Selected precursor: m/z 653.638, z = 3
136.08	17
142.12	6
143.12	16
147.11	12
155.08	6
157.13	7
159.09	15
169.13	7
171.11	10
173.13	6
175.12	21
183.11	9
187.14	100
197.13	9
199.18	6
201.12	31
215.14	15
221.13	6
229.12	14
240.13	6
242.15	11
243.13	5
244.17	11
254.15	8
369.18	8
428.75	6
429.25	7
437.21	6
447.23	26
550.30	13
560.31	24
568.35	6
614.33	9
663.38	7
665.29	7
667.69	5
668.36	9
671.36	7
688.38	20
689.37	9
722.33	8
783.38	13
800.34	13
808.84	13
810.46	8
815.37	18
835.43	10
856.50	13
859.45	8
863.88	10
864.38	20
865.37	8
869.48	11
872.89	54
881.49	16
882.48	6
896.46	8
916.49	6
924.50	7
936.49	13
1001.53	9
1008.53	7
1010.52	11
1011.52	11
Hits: no peptide assigned
Measured neutral mass: 1957.892 Da

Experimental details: Species: Mus musculus. Digestion was done with trypsin. Fragmentation was carried out by HCD, with Q Exactive HF as the instrument.